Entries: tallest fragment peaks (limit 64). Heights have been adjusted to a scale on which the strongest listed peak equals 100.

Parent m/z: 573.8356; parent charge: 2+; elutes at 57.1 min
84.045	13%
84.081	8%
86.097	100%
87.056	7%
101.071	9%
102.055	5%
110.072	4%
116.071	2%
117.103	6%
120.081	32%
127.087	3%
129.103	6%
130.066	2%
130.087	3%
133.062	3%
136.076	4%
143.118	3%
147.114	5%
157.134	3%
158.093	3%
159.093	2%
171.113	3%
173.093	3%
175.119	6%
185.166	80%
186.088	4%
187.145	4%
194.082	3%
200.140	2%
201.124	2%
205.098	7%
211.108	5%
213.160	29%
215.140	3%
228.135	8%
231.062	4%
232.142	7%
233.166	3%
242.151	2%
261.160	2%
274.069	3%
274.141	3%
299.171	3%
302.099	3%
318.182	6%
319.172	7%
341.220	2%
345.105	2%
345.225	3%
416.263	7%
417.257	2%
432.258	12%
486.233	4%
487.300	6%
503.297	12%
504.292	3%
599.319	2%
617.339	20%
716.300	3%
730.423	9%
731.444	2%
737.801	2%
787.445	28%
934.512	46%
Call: VIFGLNALSGR, 99%
Mods: none | Formula: C52H87N15O14 | Calculated monoisotopic mass: 1145.6557 Da | Bond coverage: 9 of 10 | Precursor neutral mass: 1145.657 Da | Order not fixed by the main ion series: V1-I2
Assigned peaks:
m/z 86.10: immonium L/I
m/z 185.17: a2
m/z 934.51: y9
m/z 120.08: immonium F
m/z 213.16: b2
m/z 787.45: y8
m/z 617.34: y6
m/z 432.26: y4
m/z 503.30: y5
m/z 730.42: y7
m/z 228.14: int LN
m/z 87.06: immonium N
m/z 319.17: y3
m/z 205.10: int FG
m/z 232.14: y2
m/z 318.18: int IFG
m/z 175.12: y1
m/z 186.09: int NA
m/z 158.09: y1-NH3
m/z 299.17: int LNA
m/z 233.17: int IF-CO
m/z 143.12: int GL-CO
m/z 171.11: int GL
m/z 200.14: int LN-CO
m/z 201.12: int LS
m/z 261.16: int IF

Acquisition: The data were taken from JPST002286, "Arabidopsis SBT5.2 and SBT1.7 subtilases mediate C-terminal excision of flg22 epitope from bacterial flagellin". Apoplastic fluid or o-chlorophenol-extracted culture medium proteins (or gel pieces) reduced with TCEP, alkylated, Lys-C/trypsin digested, C18 desalted; flagellin digests extracted without trypsin. Nano-LC C18, Q Exactive DDA, HCD top10. Experimental condition: organism: Arabidopsis thaliana; strain: Columbia; material: submerged culture medium; genotype: wild type; medium: B5 liquid medium with 1% sucrose; extract: Lys-C/trypsin digest. Digestion of the proteins employed trypsin. MS instrument: Q Exactive | fragmentation: HCD.